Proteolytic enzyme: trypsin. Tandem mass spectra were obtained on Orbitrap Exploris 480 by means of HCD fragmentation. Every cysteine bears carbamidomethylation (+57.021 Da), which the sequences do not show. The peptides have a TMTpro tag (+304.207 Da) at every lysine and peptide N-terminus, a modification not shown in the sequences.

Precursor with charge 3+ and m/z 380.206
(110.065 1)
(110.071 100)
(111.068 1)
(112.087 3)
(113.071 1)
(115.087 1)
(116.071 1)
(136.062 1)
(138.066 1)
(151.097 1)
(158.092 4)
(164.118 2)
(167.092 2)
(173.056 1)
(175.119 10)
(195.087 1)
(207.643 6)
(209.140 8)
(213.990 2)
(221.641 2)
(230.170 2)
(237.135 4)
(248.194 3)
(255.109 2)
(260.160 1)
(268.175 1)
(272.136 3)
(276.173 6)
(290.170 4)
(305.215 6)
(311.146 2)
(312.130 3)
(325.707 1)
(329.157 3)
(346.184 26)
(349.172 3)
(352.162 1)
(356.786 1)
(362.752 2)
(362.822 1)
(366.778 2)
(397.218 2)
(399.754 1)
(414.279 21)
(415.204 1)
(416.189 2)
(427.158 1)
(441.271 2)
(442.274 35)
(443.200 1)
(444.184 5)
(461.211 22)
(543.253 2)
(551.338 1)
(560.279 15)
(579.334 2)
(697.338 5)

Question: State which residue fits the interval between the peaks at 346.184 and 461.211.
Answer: The residue matching the gap of 115.027 is asparagine (N) with deamidation, residue mass 115.027.

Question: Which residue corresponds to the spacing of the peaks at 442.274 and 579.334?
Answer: For a gap of 137.060, the match is histidine (H), with residue mass 137.059.

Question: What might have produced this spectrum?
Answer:
1. HHVN(deam)GNR	very high

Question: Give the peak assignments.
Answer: y1 at 175.119, y3 at 346.184, y4 at 461.211, y5 at 560.279, y6 at 697.338, y6++ at 349.172, b1 at 442.274, b1++ at 221.641, b2 at 579.334, b2++ at 290.170, b4++ at 397.218, y1-NH3 at 158.092, y2-NH3 at 272.136, y3-NH3 at 329.157, y4-H2O at 443.200, y4-NH3 at 444.184, y5-NH3 at 543.253, a1 at 414.279, a2 at 551.338, int N(deam)G at 173.056, int HV-CO at 209.140, int HV at 237.135, int HVN(deam) at 352.162, H immonium at 110.071, R-NH3 immonium at 112.087, cleaved tag at 305.215

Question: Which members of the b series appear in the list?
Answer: b1, b2 and b4.

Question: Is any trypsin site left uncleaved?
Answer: None present.

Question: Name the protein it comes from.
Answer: Mitochondrial peptide methionine sulfoxide reductase (MSRA, Q9UJ68), residues 50 to 56.